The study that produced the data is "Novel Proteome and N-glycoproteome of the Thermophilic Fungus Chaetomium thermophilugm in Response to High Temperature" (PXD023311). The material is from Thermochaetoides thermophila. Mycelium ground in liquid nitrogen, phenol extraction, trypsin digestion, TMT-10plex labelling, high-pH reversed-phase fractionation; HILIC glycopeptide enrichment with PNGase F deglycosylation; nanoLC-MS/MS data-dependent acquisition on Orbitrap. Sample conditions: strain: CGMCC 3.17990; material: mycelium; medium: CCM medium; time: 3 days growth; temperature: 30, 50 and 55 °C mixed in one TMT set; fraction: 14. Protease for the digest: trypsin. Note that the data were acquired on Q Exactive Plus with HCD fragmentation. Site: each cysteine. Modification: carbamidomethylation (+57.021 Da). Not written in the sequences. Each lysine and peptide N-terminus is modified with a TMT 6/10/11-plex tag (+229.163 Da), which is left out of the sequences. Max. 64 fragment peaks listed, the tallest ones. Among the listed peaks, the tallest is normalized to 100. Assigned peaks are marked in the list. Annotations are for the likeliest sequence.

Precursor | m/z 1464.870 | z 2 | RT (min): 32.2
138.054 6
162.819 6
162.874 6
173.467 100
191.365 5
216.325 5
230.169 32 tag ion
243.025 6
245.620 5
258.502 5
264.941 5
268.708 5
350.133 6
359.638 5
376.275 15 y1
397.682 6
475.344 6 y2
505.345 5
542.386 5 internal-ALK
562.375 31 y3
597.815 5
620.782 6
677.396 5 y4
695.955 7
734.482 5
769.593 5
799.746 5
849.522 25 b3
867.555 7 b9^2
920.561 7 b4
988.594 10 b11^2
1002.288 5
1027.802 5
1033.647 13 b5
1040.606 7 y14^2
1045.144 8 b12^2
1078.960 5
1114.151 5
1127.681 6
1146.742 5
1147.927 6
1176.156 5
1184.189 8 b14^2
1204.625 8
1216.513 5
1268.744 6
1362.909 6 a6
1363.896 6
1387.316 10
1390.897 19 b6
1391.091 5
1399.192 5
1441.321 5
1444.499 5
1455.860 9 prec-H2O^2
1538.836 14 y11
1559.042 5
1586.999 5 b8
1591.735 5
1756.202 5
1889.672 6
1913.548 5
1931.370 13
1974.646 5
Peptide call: FKDALKPVFNQLYDSVK [very strong, 99%]
PTMs: only the fixed ones
Share of listed intensity explained: 40%
Bond coverage: 12 of 16
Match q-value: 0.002
Species: Chaetomium thermophilum